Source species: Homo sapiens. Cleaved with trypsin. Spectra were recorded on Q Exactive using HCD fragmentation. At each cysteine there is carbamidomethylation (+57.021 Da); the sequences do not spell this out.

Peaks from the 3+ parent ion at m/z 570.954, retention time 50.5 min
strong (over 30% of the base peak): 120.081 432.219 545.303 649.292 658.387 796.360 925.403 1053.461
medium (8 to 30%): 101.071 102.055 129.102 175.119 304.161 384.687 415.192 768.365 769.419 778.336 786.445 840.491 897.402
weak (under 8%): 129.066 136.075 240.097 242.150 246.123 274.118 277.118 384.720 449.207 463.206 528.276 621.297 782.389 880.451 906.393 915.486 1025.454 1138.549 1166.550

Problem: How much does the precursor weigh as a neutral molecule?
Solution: Multiplying (m/z − 1.00728) by 3 gives a neutral mass of 1709.840 Da.

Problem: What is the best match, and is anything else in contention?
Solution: FSREEFEQILQER [very high]

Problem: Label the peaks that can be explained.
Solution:
* 175.12 = y1
* 304.16 = y2
* 432.22 = y3
* 545.30 = y4
* 658.39 = y5
* 786.45 = y6
* 915.49 = y7
* 782.39 = y12^2+
* 649.29 = b5
* 796.36 = b6
* 925.40 = b7
* 463.21 = b7^2+
* 1053.46 = b8
* 1166.55 = b9
* 415.19 = y3-NH3
* 528.28 = y4-NH3
* 769.42 = y6-NH3
* 384.72 = y6-H2O^2+
* 621.30 = a5
* 768.37 = a6
* 897.40 = a7
* 1138.55 = a9
* 242.15 = int(QI)
* 277.12 = int(EF)
* 101.07 = imm Q
* 102.06 = imm E
* 120.08 = imm F

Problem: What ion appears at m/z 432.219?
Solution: m/z 432.219, ion y3, the last 3 residues (QER), charge 1+.

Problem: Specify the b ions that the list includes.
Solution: b5, b6, b7, b8 and b9.